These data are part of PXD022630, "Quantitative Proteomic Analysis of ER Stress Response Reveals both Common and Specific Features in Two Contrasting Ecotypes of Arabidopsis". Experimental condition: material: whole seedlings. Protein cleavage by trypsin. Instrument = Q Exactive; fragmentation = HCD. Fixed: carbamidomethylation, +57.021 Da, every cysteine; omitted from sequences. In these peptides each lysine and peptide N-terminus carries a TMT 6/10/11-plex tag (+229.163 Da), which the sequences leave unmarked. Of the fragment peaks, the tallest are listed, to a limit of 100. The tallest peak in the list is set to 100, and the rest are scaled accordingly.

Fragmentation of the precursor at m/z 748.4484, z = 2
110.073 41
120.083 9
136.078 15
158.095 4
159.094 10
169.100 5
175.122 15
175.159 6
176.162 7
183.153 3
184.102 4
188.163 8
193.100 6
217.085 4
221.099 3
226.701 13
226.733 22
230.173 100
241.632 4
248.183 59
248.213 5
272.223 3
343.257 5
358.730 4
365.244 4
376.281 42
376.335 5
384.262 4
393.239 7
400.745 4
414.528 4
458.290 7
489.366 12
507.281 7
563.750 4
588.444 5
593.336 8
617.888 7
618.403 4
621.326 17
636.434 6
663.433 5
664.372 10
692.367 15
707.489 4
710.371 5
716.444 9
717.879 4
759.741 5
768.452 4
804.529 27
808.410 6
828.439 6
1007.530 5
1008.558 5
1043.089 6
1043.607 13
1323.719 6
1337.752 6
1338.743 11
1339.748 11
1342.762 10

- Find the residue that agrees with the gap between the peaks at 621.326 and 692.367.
  The residue mass of alanine (A) is 71.037, which matches the gap of 71.041.

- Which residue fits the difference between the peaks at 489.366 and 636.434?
  The difference is 147.068, which corresponds to phenylalanine (F), residue mass 147.068.

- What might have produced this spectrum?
  #1 YNNAPAFLK [0.99]

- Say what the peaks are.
    376.281 y1
  489.366 y2
  636.434 y3
  804.529 y5
  393.239 b1
  507.281 b2
  621.326 b3
  692.367 b4
  1007.530 b7
  365.244 a1
  593.336 a3
  664.372 a4
  120.083 F immonium
  136.078 Y immonium
  230.173 whole tag